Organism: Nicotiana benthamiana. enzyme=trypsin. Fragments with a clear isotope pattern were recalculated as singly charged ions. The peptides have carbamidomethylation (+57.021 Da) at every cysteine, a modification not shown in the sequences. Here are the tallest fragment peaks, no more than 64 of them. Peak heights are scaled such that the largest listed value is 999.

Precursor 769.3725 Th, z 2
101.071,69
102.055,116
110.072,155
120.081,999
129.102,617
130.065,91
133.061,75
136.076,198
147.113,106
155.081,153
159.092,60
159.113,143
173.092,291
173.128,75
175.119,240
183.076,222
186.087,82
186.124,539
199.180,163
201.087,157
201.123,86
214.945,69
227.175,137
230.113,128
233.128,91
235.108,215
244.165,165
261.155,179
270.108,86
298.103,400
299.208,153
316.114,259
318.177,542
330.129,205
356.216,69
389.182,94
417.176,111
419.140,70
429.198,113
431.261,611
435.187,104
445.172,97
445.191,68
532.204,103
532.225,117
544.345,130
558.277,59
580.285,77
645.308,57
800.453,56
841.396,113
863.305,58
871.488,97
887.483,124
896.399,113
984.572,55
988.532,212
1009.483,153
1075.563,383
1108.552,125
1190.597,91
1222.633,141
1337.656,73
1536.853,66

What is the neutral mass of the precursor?
The m/z less the proton mass (1.00728), all multiplied by 2, is 1536.730 Da.

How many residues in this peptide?
14 residues in total.

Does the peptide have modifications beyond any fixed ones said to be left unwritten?
No, none to report.

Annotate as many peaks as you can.
102.055 a1, 120.081 imm(F), 133.061 y1, 173.092 a2, 183.076 b2-H2O, 186.124 int(GK), 199.180 int(LI-CO), 201.087 b2, 227.175 int(LI), 235.108 int(FS), 261.155 y2, 298.103 b3-H2O, 299.208 int(LGK), 316.114 b3, 318.177 y3, 419.140 int(STDD), 431.261 y4, 445.172 b4-H2O, 445.191 int(TDDL), 532.204 b5-H2O, 544.345 y5, 863.305 b8-H2O, 887.483 y8, 988.532 y9, 1075.563 y10, 1222.633 y11, 1337.656 y12

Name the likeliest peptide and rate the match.
* EADFSTDDLILGKN (99%)

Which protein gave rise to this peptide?
Chloroplast stem-loop binding protein of 41 kDa b, chloroplastic (LOC107782473, A0A1S3Z334, Nicotiana tabacum), residues 361 to 374.

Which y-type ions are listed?
y1, y2, y3, y4, y5, y8, y9, y10, y11 and y12.

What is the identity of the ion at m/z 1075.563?
Identity of m/z 1075.563: y10 - the last 10 residues (STDDLILGKN), charge 1+.

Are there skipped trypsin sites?
1 left uncut: after K13.